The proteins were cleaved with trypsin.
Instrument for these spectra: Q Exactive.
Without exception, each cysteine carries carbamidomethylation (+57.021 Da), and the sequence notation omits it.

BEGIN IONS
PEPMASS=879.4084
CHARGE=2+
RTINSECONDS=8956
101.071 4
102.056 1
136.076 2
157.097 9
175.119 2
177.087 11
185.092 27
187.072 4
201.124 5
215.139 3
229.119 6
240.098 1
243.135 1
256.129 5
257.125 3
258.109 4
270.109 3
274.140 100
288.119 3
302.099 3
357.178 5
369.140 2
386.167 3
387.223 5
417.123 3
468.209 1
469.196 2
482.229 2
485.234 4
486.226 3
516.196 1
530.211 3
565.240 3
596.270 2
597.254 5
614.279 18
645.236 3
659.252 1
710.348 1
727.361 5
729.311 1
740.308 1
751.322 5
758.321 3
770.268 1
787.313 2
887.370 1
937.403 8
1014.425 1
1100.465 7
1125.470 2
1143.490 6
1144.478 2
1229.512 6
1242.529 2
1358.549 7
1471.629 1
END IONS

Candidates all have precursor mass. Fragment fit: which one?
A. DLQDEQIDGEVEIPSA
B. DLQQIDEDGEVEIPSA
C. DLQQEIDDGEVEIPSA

Select C (DLQQEIDDGEVEIPSA). Matched b and y ion counts: 9 for A, 9 for B and 11 for C.

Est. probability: 0.99
Ions assigned: imm. Q (101.07); imm. E (102.06); internal PS-CO (157.10); y2 (177.09); internal PS (185.09); a2 (201.12); internal EI-CO (215.14); b2 (229.12); internal QE-H2O (240.10); internal EI (243.14); y3-H2O (256.13); internal QQ (257.13); internal QE (258.11); y3 (274.14); internal DGE (302.10); b3 (357.18); internal QQE (386.17); y4 (387.22); internal DDGE (417.12); b4-NH3 (468.21); b4 (485.23); b5-H2O (596.27); b5-NH3 (597.25); b5 (614.28); b6 (727.36); b9 (1014.43); b10-H2O (1125.47); b10 (1143.49); b11 (1242.53)
Probable co-eluting peptide: GETLEEYWWCTER (2+, m/z 879.88): y1 (175.12); b2 (187.07); b3 (288.12); y4 (565.24); y5 (751.32); y6 (937.40); y7 (1100.47); y8 (1229.51); y9 (1358.55); y10 (1471.63)